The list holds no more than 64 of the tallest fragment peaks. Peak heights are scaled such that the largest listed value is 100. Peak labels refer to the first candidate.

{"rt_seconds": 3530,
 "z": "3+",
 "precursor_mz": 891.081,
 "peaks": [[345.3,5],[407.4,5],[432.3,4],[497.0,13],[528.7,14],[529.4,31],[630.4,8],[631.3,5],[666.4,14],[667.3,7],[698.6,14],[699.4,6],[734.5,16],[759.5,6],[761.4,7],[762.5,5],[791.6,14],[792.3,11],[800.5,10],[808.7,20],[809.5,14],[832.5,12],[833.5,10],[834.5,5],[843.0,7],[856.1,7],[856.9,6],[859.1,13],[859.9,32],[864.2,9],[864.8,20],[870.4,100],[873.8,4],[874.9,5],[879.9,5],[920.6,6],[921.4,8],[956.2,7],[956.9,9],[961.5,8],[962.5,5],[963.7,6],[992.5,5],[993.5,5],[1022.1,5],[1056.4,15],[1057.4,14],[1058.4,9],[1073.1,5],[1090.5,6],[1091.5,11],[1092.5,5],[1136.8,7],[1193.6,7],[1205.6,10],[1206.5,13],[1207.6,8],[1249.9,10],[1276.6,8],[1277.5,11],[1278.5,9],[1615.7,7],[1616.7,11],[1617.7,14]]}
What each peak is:
- 529.4: y4
- 630.4: y5
- 761.4: y6
- 832.5: y7
- 961.5: y8
- 1090.5: y9
- 1205.6: y10
- 1276.6: y11
- 1615.7: y14
- 808.7: y14 2+
- 345.3: b1
- 432.3: b2
- 666.4: b4
- 407.4: b5 2+
- 1056.4: b7
- 528.7: b7 2+
- 698.6: b10 2+
- 791.6: b12 2+
- 856.1: b13 2+
- 920.6: b14 2+
- 956.2: b15 2+
- 667.3: b4 isotope
- 962.5: y8 isotope
Assignment: [TMT6plex]-DSPHM[Oxidation]QDPNQADEEAMTQIIR (very strong, 99%)
Modified residues: a TMT 6/10/11-plex tag on the N-terminus and oxidation on M5
Share of listed intensity explained: 33%
Backbone bonds with an ion: 13 of 20
Measured neutral mass: 2670.221 Da

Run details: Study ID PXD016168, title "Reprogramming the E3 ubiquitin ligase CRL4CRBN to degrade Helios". The biological material was derived from Homo sapiens. Conditions of this sample: run type: fraction series; strain: Jurkat; material: cells; health: T-cell acute lymphoblastic leukemia cell line; time: 4 hours; tmt channels: vehicle (DMSO) x3, ALV1 1 µM, ALV2 1 µM; fraction: 4. enzyme=trypsin. The instrument in this experiment was Orbitrap Fusion Lumos; ions were fragmented by CID. Fragment masses are of low resolution, good to about 0.5 m/z.